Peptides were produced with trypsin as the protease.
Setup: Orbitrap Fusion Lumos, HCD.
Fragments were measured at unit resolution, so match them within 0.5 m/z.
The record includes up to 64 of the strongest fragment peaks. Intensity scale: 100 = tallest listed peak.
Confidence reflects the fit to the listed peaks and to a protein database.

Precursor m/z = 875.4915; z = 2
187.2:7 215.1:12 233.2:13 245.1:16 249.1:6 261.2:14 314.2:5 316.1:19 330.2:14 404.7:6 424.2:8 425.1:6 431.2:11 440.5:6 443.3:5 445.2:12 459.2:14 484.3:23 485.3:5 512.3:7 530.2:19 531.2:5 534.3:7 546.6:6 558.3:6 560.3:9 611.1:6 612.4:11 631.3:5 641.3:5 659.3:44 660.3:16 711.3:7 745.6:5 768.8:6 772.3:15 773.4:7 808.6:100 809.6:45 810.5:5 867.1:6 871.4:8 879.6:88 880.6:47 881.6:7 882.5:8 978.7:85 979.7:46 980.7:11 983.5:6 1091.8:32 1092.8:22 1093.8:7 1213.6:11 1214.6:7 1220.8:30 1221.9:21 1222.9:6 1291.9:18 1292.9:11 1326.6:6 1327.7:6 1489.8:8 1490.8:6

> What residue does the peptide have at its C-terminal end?
Arginine, written R.

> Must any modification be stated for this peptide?
Nope.

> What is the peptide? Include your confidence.
DVDEAEIVAPVKPVIR
Probability: 0.99

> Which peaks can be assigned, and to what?
  187.2 a2
  215.1 b2
  330.2 b3
  431.2 a4
  440.5 y8++
  459.2 b4
  484.3 y4
  485.3 y4 iso1
  512.3 b5-H2O
  530.2 b5
  531.2 b5 iso1
  546.6 y10++
  611.1 y11++
  612.4 y5
  631.3 a6
  641.3 b6-H2O
  659.3 b6
  660.3 b6 iso1
  772.3 b7
  773.4 b7 iso1
  808.6 y7
  809.6 y7 iso1
  871.4 b8
  879.6 y8
  880.6 y8 iso1
  978.7 y9
  979.7 y9 iso1
  1091.8 y10
  1092.8 y10 iso1
  1220.8 y11
  1221.9 y11 iso1
  1291.9 y12
  1292.9 y12 iso1

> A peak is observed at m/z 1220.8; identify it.
The peak at m/z 1220.8 is assigned to y11, which represents the last 11 residues (EIVAPVKPVIR), charge 1+.